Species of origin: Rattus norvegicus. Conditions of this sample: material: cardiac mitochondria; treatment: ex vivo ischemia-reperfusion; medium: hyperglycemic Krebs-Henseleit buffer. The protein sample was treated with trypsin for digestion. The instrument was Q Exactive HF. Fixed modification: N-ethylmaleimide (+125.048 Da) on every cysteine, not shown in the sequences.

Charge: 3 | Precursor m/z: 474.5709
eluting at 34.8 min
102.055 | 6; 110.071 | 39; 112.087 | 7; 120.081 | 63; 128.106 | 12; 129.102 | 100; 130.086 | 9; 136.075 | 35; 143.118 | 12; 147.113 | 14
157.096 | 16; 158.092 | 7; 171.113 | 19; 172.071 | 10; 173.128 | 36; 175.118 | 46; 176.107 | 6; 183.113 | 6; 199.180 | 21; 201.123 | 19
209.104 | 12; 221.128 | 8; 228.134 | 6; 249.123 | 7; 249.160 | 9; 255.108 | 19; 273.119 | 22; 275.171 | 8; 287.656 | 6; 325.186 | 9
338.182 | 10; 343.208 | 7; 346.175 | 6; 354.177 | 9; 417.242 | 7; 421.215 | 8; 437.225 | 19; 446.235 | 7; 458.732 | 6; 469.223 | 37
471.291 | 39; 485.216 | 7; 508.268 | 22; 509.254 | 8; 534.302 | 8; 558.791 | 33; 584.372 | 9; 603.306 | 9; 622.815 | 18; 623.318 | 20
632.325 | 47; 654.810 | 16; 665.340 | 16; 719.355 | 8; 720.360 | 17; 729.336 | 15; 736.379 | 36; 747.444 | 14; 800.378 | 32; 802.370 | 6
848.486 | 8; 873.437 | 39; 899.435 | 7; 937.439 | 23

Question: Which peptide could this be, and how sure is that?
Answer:
- LGNTVHAMIM[Oxidation]YR: 90%
- LGNTVHAM[Oxidation]IMYR: 10%

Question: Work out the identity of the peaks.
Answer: immonium H at 110.07 | immonium R-NH3 at 112.09 | immonium Y at 136.08 | a2 at 143.12 | y1-NH3 at 158.09 | b2 at 171.11 | y1 at 175.12 | int GNT-H2O at 255.11 | int GNT at 273.12 | y2 at 338.18 | y3-CH4SO at 421.22 | y7-CH4SO²⁺ at 437.23 | y7²⁺ at 469.22 | y3 at 485.22 | y4-CH4SO at 534.30 | y11-CH4SO²⁺ at 622.82 | y11-CH4SO²⁺ 13C at 623.32 | y11²⁺ at 654.81 | y5-CH4SO at 665.34 | y5 at 729.34 | y6-CH4SO at 736.38 | y6 at 800.38 | y7-CH4SO at 873.44 | y7 at 937.44

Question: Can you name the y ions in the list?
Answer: y1, y2, y3, y5, y6, y7 and y11.

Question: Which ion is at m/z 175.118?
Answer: Ion: y1. m/z: 175.118. Corresponds to the last residue (R), charge 1+.

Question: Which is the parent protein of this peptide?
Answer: Carnitine O-palmitoyltransferase 1, muscle isoform (Cpt1b, Q63704), residues 274 to 285.

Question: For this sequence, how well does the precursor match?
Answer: Computed m/z 474.5725, giving -3.3 ppm error.